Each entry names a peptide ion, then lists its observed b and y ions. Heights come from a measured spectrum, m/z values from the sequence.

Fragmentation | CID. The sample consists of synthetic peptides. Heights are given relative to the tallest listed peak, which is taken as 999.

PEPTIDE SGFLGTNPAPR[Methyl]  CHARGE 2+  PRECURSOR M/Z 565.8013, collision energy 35
942.4680: 40 "b10"; 845.4152: 160 "b9"
839.4734: 210 "y8"; 774.3781: 140 "b8"
726.3893: 999 "y7"; 677.3253: 270 "b7"
669.3679: 320 "y6"; 522.2853: 80 "y10++"
493.7745: 180 "y9++"; 462.2347: 170 "b5"
454.2773: 969 "y4"; 420.2403: 240 "y8++"
405.2133: 290 "b4"; 357.2245: 90 "y3"
335.1876: 10 "y6++"; 292.1292: 390 "b3"
286.1874: 260 "y2"; 284.6637: 10 "y5++"
189.1346: 70 "y1"

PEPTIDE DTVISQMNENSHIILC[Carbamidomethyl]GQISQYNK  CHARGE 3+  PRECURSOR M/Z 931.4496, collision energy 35
1695.8370: 60 "b15"; 1582.7529: 60 "b14"
1469.6689: 30 "b13"; 1436.7566: 10 "y12"
1356.5848: 30 "b12"; 1323.6726: 370 "y11"
1288.6334: 100 "y22++"; 1266.5966: 90 "b22++"
1239.0992: 80 "y21++"; 1219.5260: 70 "b11"
1210.5885: 330 "y10"; 1185.0648: 230 "b21++"
1182.5571: 999 "y20++"; 1139.0411: 110 "y19++"
1132.4939: 40 "b10"; 1121.0355: 120 "b20++"
1097.5044: 280 "y9"; 1077.5195: 849 "b19++"
1075.0118: 160 "y18++"; 1020.9775: 140 "b18++"
1018.4510: 60 "b9"; 1009.4916: 160 "y17++"
952.4702: 150 "y16++"; 937.4738: 70 "y8"
889.4084: 150 "b8"; 887.9489: 120 "y15++"
880.4523: 120 "y7"; 848.4222: 290 "b15++"
830.9274: 160 "y14++"; 791.8801: 150 "b14++"
787.4114: 80 "y13++"; 775.3655: 140 "b7"
752.3937: 250 "y6"; 735.3381: 180 "b13++"
678.7961: 60 "b12++"; 662.3399: 70 "y11++"
644.3250: 70 "b6"; 639.3097: 579 "y5"
605.7979: 80 "y10++"; 552.2776: 150 "y4"
549.2559: 70 "y9++"; 516.2664: 50 "b5"
469.2405: 20 "y8++"; 440.7298: 30 "y7++"
429.2344: 110 "b4"; 424.2191: 130 "y3"
316.1503: 60 "b3"

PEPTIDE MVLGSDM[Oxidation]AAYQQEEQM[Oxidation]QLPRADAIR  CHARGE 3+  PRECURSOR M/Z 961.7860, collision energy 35
1440.6134: 24 "b13"; 1376.6550: 49 "y24++"
1355.1195: 98 "b24++"; 1327.1208: 658 "y23++"
1311.5708: 73 "b12"; 1298.5775: 49 "b23++"
1270.5789: 999 "y22++"; 1263.0590: 171 "b22++"
1242.0681: 341 "y21++"; 1198.5521: 366 "y20++"
1186.6361: 49 "y10"; 1170.0269: 73 "b20++"
1141.0386: 341 "y19++"; 1067.5209: 292 "y18++"
1055.4536: 49 "b10"; 1032.0023: 414 "y17++"
996.4838: 560 "y16++"; 914.9521: 292 "y15++"
911.5421: 73 "y8"; 892.3903: 98 "b9"
850.9229: 219 "y14++"; 821.3532: 73 "b8"
798.4581: 73 "y7"; 786.8936: 98 "y13++"
750.3161: 98 "b7"; 722.3723: 98 "y12++"
701.4053: 49 "y6"; 657.8510: 122 "y11++"
603.2807: 49 "b6"; 593.8217: 73 "y10++"
545.3042: 49 "y5"; 520.3040: 49 "y9++"
456.2747: 73 "y8++"; 399.7327: 171 "y7++"
359.2401: 49 "y3"; 344.2002: 24 "b3"

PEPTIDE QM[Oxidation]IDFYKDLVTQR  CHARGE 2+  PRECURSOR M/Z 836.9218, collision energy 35
1397.7423: 111 "y11"; 1284.6583: 222 "y10"
1170.5499: 111 "b9"; 1169.6313: 333 "y9"
1057.4659: 111 "b8"; 1022.5629: 333 "y8"
859.4996: 222 "y7"; 814.3440: 444 "b6"
772.8925: 666 "y12++"; 749.8660: 111 "b12++"
731.4046: 555 "y6"; 635.3128: 222 "b10++"
616.3777: 999 "y5"; 585.7786: 444 "b9++"
503.2936: 222 "y4"; 404.2252: 222 "y3"

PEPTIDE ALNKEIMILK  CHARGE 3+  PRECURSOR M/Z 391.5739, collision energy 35
800.4335: 20 "b7"; 669.3930: 150 "b6"
617.4055: 40 "y5"; 556.3090: 90 "b5"
551.3386: 130 "y9++"; 513.8044: 60 "b9++"
504.3214: 250 "y4"; 494.7966: 999 "y8++"
457.2624: 80 "b8++"; 437.7751: 40 "y7++"
427.2664: 60 "b4"; 400.7204: 80 "b7++"
373.7277: 350 "y6++"; 373.2809: 669 "y3"
335.2001: 120 "b6++"; 309.2064: 60 "y5++"
299.1714: 10 "b3"; 278.6581: 40 "b5++"
260.1969: 140 "y2"; 252.6644: 80 "y4++"
187.1441: 30 "y3++"; 185.1284: 180 "b2"
147.1128: 70 "y1"

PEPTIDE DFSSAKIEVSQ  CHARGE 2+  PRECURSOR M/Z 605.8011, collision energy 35
1064.5259: 490 "b10"; 977.4938: 999 "b9"
948.4996: 410 "y9"; 878.4254: 340 "b8"
861.4677: 190 "y8"; 774.4356: 180 "y7"
749.3828: 160 "b7"; 703.3985: 320 "y6"
636.2988: 70 "b6"; 575.3035: 150 "y5"
548.2877: 80 "y10++"; 532.7666: 90 "b10++"
508.2038: 140 "b5"; 489.2505: 40 "b9++"
474.7535: 90 "y9++"; 462.2195: 100 "y4"
437.1667: 20 "b4"; 350.1347: 70 "b3"
333.1768: 160 "y3"; 263.1026: 140 "b2"
234.1084: 460 "y2"